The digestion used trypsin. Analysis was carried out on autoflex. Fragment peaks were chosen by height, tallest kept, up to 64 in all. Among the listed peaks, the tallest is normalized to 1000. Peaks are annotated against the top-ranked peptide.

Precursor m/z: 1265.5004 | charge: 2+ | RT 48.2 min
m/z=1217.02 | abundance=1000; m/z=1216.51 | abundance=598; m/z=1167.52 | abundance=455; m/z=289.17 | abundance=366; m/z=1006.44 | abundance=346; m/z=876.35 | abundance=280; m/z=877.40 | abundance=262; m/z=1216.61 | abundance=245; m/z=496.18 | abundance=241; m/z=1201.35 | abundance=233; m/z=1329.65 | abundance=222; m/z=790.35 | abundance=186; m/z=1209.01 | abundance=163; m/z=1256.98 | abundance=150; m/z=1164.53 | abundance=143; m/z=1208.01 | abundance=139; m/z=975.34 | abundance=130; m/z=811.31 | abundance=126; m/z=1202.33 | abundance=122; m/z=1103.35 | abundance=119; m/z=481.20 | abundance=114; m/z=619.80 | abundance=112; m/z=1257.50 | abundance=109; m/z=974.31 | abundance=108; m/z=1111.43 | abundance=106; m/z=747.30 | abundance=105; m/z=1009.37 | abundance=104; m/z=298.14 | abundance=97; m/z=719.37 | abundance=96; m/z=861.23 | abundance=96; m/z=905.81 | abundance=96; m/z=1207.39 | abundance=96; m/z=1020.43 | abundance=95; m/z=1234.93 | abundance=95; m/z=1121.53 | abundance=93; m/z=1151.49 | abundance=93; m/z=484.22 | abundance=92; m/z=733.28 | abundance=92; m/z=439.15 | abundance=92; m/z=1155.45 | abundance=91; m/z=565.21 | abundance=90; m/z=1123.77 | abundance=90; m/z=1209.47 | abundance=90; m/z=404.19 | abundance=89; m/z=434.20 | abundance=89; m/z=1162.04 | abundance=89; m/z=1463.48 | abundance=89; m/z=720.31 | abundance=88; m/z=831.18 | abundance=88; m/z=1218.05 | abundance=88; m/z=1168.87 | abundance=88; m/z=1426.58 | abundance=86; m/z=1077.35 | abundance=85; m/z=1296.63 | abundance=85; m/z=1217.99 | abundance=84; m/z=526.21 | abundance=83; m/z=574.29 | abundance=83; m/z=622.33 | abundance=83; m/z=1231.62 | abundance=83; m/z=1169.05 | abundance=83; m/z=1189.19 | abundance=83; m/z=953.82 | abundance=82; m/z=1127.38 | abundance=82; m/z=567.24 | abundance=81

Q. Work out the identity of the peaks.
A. 289.17 y2, 404.19 y3, 439.15 b4, 496.18 b5, 565.21 b6-98, 574.29 y5, 790.35 y7, 877.40 y8, 974.31 b9-98, 1006.44 y9, 1103.35 b10-98, 1201.35 b10, 1216.51 p-98^2, 1217.02 p-98^2 13C, 1256.98 p-17^2, 1329.65 y12, 1426.58 b13-98

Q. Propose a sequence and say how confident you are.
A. {"GHDEGS[Phospho]S[Phospho]LEEPLIESSEVADNR": "98%"}

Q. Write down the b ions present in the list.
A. b4, b5 and b10.

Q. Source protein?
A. Zinc finger protein Helios (IKZF2, Q9UKS7), residues 73 to 94.

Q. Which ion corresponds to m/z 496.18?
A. At m/z 496.18 the ion is b5, which denotes the first 5 residues (GHDEG), charge 1+.

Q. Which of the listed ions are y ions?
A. y2, y3, y5, y7, y8, y9 and y12.